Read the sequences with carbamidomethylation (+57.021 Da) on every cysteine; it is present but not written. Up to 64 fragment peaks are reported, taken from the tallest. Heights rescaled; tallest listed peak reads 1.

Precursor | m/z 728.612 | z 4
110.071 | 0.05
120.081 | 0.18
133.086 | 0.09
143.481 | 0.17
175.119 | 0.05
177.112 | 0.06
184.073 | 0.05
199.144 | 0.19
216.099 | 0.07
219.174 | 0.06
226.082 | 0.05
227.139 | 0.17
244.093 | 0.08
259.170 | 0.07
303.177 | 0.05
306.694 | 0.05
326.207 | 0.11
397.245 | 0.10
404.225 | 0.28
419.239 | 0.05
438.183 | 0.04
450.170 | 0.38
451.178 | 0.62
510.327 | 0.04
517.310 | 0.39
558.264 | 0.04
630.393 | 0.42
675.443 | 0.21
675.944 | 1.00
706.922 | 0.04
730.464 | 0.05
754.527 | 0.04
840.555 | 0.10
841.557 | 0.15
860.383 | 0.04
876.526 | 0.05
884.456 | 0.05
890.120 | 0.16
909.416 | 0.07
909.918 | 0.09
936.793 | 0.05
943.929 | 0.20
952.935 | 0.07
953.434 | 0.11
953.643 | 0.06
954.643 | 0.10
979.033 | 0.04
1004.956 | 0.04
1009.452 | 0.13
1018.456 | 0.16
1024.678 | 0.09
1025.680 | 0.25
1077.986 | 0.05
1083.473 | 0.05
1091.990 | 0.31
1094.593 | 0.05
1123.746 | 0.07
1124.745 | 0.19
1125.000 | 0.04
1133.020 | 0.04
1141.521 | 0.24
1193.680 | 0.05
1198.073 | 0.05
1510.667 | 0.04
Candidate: NESGEDHSVDVELVHAVSMFVILTQR (firm)
Formula: C125H199N35O43S; Monoisotopic mass: 2910.4182 Da; Backbone bonds with an ion: 13 of 25; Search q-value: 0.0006; Measured neutral mass: 2910.419 Da; Order taken from the database: N1-E2, S3-V9, D10-V14, H15-A16
Peak labels: 110.07 H immonium | 120.08 F immonium | 175.12 y1 | 216.10 a2 | 226.08 b2-H2O | 244.09 b2 | 303.18 y2 | 306.69 y5-H2O++ | 404.23 y3 | 517.31 y4 | 630.39 y5 | 876.53 y7 | 890.12 y24+++ | 909.42 b17++ | 909.92 b17++ isotope | 943.93 b18-H2O++ | 952.94 b18++ | 953.43 b18++ isotope | 979.03 y17++ | 1009.45 b19-H2O++ | 1018.46 b19++ | 1083.47 b20-NH3++ | 1091.99 b20++ | 1133.02 b21-NH3++ | 1141.52 b21++ | 1193.68 y10 | 1198.07 b22++ | 1510.67 b14

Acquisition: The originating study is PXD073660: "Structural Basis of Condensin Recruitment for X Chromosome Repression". The sample was prepared from Caenorhabditis elegans. Sample details: treatment: BS3 cross-linking; dose: 0.5 mM BS3; extract: in-gel trypsin digest of cross-linked bands. The protease here was trypsin. Source instrument: Orbitrap Ascend.